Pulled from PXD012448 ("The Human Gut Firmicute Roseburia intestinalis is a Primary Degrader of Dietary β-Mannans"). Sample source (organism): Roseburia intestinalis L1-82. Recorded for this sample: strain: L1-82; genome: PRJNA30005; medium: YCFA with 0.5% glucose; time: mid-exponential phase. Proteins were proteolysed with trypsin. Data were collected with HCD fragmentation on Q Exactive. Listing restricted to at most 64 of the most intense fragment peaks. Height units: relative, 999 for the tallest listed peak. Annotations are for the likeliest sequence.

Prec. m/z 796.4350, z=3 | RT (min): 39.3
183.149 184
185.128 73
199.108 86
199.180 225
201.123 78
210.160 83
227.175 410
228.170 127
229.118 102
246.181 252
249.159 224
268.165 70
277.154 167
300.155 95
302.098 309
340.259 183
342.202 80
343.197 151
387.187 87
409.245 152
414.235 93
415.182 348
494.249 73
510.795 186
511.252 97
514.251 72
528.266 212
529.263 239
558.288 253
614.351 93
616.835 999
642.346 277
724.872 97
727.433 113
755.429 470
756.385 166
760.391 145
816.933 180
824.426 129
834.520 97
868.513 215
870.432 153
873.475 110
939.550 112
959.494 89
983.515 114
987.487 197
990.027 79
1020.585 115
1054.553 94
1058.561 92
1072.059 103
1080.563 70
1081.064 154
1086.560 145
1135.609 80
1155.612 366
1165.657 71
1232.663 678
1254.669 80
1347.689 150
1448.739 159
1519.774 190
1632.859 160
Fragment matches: y2 (246.181) | y3 (409.245) | y7 (834.520) | y9 (1020.585) | y9++ (510.795) | y10 (1135.609) | y11 (1232.663) | y11++ (616.835) | y12 (1347.689) | y13 (1448.739) | y13++ (724.872) | y14 (1519.774) | y14++ (760.391) | y15 (1632.859) | y15++ (816.933) | y16++ (873.475) | y20++ (1080.563) | b2 (228.170) | b3 (343.197) | b4 (414.235) | b5 (529.263) | b6 (642.346) | b7 (755.429) | b8 (868.513) | b9 (939.550) | b19++ (990.027) | y20-NH3++ (1072.059) | b2-H2O (210.160) | b4-NH3++ (199.108) | b5-H2O (511.252) | a6 (614.351) | a7 (727.433) | int LA (185.128) | int LI-CO (199.180) | int DL-CO (201.123) | int LI (227.175) | int DL (229.118) | int ADL (300.155) | int DAD (302.098) | int LIL (340.259) | int DLI (342.202) | int DADL (415.182) | y20++ isotope (1081.064)
First choice: KVDADLILATDPDADRLGVYVK
Reliability: 99%
Modified residues: none
Formula: C106H175N27O35
Monoisotopic mass: 2386.2744 Da
Intensity explained: 73%
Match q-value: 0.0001
From protein: Phosphoglucomutase (pgcA_2, C7G8F2)
Species: Roseburia intestinalis
Measured neutral mass: 2386.283 Da
Stretches of unproven order: K1-V2, A14-D15, R16-V19, V21-K22